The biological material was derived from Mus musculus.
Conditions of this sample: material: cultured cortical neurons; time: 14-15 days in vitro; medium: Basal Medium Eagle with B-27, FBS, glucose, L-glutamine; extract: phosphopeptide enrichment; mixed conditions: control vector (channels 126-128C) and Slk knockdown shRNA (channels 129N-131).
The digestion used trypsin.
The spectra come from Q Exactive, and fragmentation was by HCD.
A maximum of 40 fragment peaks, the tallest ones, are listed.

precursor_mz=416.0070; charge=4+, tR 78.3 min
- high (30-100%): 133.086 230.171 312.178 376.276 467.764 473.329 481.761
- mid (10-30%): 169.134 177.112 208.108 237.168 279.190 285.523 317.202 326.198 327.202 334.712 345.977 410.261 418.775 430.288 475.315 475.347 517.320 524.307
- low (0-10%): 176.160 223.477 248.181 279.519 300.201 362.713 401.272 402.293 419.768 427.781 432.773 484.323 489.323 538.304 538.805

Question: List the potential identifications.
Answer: (+229.16)-GRRS(+79.97)PVLLPK(+229.16)
P(correct): 0.99

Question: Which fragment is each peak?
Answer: 376.276 y1+, 473.329 y2+, 230.171 intact tag, 481.761 b6++, 334.712 b4-H3PO4++, 237.168 y2++, 432.773 b6-H3PO4++, 300.201 b3++, 538.805 b7++ M+1, 538.304 b7++

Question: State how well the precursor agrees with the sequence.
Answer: Error +2.0 ppm vs. calculated m/z 416.0062.

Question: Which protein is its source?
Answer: Protein bicaudal D homolog 2 (Bicd2, Q921C5), residues 575 to 584.